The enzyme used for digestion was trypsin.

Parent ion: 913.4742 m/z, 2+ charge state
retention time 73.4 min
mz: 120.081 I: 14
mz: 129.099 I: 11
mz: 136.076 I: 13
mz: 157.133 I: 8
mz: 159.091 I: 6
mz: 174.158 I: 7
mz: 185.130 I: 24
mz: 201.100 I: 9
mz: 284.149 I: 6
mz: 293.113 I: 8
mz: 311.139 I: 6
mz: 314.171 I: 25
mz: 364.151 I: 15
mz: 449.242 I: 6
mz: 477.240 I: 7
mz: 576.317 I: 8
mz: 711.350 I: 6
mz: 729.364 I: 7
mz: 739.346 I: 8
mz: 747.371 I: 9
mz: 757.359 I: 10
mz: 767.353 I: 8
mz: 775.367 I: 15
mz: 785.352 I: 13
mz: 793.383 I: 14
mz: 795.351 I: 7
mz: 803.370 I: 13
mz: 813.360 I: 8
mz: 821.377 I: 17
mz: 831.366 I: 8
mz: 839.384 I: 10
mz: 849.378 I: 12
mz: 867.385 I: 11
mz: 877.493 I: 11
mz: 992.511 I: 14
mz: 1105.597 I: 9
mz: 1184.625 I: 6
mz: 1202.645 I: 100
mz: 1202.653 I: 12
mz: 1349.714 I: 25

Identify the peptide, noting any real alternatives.
IAEYFPLDSTIQGMLK
Certainty: 99%
Competing matches: none close

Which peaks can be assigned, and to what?
y5 (576.317) | y8 (877.493) | y9 (992.511) | y10 (1105.597) | y11 (1202.645) | y12 (1349.714) | b2 (185.130) | b3 (314.171) | b4 (477.240) | y11-H2O (1184.625) | a2 (157.133) | a4 (449.242) | internal-EY (293.113) | internal-YF (311.139) | internal-AEY (364.151) | F immonium (120.081) | Y immonium (136.076)

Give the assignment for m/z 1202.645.
Ion y11 is the peak at m/z 1202.645: the last 11 residues (PLDSTIQGMLK), charge 1+.

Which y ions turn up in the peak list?
y5, y8, y9, y10, y11 and y12.

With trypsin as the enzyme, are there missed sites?
No, none.

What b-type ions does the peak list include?
b2, b3 and b4.